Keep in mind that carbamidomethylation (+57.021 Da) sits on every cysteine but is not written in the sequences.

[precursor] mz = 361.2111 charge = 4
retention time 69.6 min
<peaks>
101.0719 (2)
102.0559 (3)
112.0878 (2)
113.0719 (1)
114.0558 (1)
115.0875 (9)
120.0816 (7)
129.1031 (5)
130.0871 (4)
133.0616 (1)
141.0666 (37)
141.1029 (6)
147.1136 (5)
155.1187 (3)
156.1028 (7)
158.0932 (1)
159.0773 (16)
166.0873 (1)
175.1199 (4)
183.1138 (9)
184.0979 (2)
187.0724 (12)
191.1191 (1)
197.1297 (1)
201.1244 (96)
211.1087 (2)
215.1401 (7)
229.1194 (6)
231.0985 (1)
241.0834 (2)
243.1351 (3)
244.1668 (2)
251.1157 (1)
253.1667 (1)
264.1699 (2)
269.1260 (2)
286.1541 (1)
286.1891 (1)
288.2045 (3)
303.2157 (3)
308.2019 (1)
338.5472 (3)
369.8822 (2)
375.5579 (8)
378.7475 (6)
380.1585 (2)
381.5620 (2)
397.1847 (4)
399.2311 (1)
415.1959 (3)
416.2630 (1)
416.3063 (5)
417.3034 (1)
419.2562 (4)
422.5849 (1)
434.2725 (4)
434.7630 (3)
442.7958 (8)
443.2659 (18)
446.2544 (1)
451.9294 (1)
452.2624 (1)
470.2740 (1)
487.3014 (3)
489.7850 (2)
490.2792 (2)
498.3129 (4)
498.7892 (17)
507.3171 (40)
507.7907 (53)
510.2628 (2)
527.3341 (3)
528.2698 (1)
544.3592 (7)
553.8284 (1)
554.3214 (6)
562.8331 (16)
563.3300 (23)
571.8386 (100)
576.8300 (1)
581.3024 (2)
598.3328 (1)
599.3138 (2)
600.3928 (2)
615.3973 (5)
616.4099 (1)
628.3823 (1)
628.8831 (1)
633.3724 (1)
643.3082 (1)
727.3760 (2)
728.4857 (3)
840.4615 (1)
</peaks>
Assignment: ADIEERLAQLRK (very strong, 99%)
Modified residues: none
Chemical formula: C61H108N20O20
Theoretical neutral mass: 1440.8049 Da
Precursor error: +7.2 ppm
Intensity explained: 60%
Order not fixed by the main ion series: A1-D2, Q9-L10
Marked peaks: immonium Q 101.07, immonium E 102.06, immonium R-NH3 112.09, y1-H2O 129.10, y1-NH3 130.09, y1 147.11, a2 159.08, b2 187.07, internal DI-CO 201.12, internal IE-CO 215.14, internal DI 229.12, internal IE 243.14, y4-NH3^2 264.17, internal ER 286.15, y2-NH3 286.19, y2 303.22, y5^2 308.20, y8^3 338.55, y9^3 381.56, internal EER-H2O 397.18, internal EER 415.20, y10^3 419.26, y7^2 442.80, internal ERLA 470.27, y8-H2O^2 498.31, y8^2 507.32, y4-NH3 527.33, y4 544.36, y9-H2O^2 562.83, y9-NH3^2 563.33, y9^2 571.84, y5 615.40, y10^2 628.38, y10^2 M+1 628.88, y6 728.49

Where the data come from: Species of origin: Homo sapiens. The sample: method: Q Exactive, LC-MS/MS. enzyme=trypsin. The experiment used HCD for fragmentation.